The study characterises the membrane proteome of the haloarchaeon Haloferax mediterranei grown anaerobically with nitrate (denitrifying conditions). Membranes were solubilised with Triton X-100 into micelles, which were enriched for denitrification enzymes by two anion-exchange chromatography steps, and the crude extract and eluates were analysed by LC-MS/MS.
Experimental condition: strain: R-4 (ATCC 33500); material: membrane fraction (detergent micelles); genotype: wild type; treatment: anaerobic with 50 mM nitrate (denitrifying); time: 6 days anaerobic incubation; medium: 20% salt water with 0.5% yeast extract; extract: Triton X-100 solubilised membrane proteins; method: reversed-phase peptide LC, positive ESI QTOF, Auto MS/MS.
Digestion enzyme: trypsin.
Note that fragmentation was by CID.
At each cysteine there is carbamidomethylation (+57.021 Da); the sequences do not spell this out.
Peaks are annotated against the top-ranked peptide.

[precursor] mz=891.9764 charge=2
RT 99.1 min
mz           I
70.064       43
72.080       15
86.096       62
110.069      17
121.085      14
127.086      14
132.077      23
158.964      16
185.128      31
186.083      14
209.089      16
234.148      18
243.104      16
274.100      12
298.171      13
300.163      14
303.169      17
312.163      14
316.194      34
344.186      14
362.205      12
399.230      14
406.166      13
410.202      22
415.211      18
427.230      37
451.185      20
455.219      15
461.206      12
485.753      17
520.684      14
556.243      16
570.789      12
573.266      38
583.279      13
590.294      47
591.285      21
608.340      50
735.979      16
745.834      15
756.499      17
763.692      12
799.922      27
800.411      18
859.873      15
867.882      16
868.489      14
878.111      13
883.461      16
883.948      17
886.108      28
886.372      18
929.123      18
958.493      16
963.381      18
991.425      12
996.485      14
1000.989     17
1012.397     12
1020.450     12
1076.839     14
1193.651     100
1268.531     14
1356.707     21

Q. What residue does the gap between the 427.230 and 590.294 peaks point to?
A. The interval measures 163.064 and matches tyrosine (Y), residue mass 163.063.

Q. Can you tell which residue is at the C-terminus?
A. Lysine, K.

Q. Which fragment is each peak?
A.
70.06: imm. P
72.08: imm. V
86.10: imm. L/I
185.13: b2
234.15: y2
362.21: y3
410.20: b4-NH3
427.23: b4
573.27: b5-NH3
590.29: b5
608.34: y5
799.92: y13++
868.49: y7
883.46: precursor-NH3++
1193.65: y10
1356.71: y11

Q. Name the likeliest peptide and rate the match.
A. IANQYPDLFIFVQSK - 99%

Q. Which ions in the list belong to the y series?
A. y2, y3, y5, y7, y10, y11 and y13.